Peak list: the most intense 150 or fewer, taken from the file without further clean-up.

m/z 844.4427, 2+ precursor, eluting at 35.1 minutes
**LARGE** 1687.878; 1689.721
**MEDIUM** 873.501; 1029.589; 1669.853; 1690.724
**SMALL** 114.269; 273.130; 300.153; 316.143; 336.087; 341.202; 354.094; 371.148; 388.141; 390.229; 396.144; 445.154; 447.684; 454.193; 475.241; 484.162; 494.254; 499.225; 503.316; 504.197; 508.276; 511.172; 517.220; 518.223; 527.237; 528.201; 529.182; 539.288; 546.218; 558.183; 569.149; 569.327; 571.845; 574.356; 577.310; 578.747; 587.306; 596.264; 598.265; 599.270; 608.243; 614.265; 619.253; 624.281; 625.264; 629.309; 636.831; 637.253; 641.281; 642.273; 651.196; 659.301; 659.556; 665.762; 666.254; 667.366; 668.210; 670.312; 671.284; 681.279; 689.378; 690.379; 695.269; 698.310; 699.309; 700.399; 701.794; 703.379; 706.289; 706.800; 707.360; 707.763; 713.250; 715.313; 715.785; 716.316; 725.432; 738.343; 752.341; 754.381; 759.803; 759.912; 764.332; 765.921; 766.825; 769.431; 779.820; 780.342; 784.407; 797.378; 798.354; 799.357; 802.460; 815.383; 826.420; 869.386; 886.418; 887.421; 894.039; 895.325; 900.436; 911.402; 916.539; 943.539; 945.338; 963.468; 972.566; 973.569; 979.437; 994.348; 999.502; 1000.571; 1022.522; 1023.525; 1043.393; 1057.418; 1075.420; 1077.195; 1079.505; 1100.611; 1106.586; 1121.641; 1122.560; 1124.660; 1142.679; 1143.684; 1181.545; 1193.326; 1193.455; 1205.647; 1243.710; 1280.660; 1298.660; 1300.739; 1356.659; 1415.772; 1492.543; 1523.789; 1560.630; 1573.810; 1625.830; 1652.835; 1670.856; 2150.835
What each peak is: y4+ at 390.229; y5+ at 503.316; y6+ at 574.356; y7+ at 689.378; y8+ at 802.460; y9+ at 873.501; y10+ at 972.566; y11+ at 1029.589; y12+ at 1142.679; y12++ at 571.845; y13+ at 1243.710; y14+ at 1300.739; y15+ at 1415.772; y17+ at 1573.810; b4+ at 388.141; b6+ at 546.218; b7+ at 659.301; b9+ at 815.383; b10+ at 886.418; b11+ at 999.502; b14+ at 1298.660; y12-H2O+ at 1124.660; b6-H2O+ at 528.201; b6-NH3+ at 529.182; b7-H2O+ at 641.281; b7-NH3+ at 642.273; b8-H2O+ at 698.310; b9-H2O+ at 797.378; b9-NH3+ at 798.354; b10-NH3+ at 869.386; b14-H2O+ at 1280.660; prec+ at 1687.878; internal-AID at 300.153; y7+ isotope at 690.379; b9-NH3+ isotope at 799.357; b10+ isotope at 887.421; y10+ isotope at 973.569; y12+ isotope at 1143.684
Interpretation: NGTDGTLGVAIDAIGSVK - high
Mass error: -4.7 ppm
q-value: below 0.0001
Protein match: Phospho-2-dehydro-3-deoxyheptonate aldolase (PDIGIT_LOCUS14923, A0A9W4URK4)
Location: 201-218
Protein's organism: Periconia digitata
Order not fixed by the main ion series: G2-T3, G15-K18

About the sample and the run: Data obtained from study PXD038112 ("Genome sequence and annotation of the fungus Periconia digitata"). Origin (species): Periconia digitata. Conditions of this sample: strain: Y3 (CNCM I-4278); material: mycelium. Digest: trypsin. Mass spectrometer: timsTOF Pro.